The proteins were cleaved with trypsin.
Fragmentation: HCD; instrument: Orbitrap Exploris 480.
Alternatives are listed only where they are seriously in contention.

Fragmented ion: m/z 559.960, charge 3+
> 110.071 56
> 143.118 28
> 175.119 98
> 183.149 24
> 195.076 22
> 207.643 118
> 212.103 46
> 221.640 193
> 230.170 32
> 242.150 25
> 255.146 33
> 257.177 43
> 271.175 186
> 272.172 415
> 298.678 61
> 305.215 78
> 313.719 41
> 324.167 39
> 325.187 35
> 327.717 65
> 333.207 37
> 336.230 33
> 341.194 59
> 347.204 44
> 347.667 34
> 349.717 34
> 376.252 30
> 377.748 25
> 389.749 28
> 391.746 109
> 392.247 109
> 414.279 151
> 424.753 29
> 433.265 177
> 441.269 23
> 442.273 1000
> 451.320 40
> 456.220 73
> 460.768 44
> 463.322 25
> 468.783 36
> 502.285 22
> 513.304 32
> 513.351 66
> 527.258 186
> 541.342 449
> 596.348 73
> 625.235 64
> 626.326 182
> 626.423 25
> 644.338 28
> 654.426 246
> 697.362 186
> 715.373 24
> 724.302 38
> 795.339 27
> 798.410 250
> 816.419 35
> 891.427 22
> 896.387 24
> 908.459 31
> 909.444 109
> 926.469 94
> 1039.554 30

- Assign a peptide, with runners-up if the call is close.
  [TMTpro]-HVLQTAVADS[Phospho]PR (99%)

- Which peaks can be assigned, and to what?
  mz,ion
175.119,y(1)
272.172,y(2)
625.235,y(5)
724.302,y(6)
795.339,y(7)
896.387,y(8)
442.273,b(1)
221.640,b(1)^2
541.342,b(2)
271.175,b(2)^2
654.426,b(3)
327.717,b(3)^2
391.746,b(4)^2
255.146,y(2)-NH3
341.194,y(3)-H3PO4
456.220,y(4)-H3PO4
527.258,y(5)-H3PO4
626.326,y(6)-H3PO4
697.362,y(7)-H3PO4
798.410,y(8)-H3PO4
926.469,y(9)-H3PO4
1039.554,y(10)-H3PO4
433.265,b(5)-H2O^2
468.783,b(6)-H2O^2
414.279,a(1)
513.351,a(2)
242.150,int. LQ
110.071,immonium H
305.215,cleaved tag
392.247,b(4)^2 iso1